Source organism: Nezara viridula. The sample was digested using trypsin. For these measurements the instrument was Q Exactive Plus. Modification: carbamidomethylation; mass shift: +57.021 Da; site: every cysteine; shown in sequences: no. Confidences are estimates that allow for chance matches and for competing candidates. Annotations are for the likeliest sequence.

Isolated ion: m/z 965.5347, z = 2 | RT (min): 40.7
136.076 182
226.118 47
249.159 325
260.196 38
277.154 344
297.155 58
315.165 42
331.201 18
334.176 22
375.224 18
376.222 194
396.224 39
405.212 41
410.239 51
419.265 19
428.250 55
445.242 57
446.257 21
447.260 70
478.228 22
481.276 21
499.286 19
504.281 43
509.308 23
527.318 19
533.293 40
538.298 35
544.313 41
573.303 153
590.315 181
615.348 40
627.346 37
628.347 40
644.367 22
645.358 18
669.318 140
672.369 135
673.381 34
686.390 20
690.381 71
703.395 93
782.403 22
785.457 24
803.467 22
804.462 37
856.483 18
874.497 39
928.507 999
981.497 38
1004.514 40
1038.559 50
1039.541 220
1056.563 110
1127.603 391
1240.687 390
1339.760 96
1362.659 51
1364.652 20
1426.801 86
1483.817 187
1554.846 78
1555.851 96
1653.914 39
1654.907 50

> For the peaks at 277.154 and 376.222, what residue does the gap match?
Difference 99.068, in line with valine (V) (residue mass 99.068).

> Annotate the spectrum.
136.076 imm Y; 226.118 internal QP; 249.159 a2; 260.196 y2; 277.154 b2; 297.155 internal AQP; 315.165 internal VAGS; 375.224 y3; 376.222 b3; 396.224 internal PQLG; 410.239 internal LAQP; 419.265 a4; 428.250 y4-H2O; 446.257 y4; 447.260 b4; 504.281 b5; 533.293 y5; 573.303 b6-H2O; 590.315 y6; 672.369 b7-H2O; 690.381 b7; 703.395 y7; 785.457 b8-H2O; 803.467 b8; 874.497 b9; 928.507 y9; 1038.559 y10-H2O; 1039.541 y10-NH3; 1056.563 y10; 1127.603 y11; 1240.687 y12; 1339.760 y13; 1483.817 y15; 1554.846 y16; 1555.851 b16; 1653.914 y17; 1654.907 y17 iso1

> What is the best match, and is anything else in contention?
1. YIVAGSVLAQPQLGSADLK | almost certain, 99%

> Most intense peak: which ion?
Peak m/z 928.507 -> y9: the last 9 residues (PQLGSADLK), charge 1+.

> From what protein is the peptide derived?
Apolipophorin (NEZAVI_LOCUS2652, A0A9P0E3J0), residues 1160 to 1178.

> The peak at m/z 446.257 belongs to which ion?
The ion observed at m/z 446.257 is y4. It represents the last 4 residues (ADLK), charge 1+.

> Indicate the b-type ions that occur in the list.
b2, b3, b4, b5, b7, b8, b9 and b16.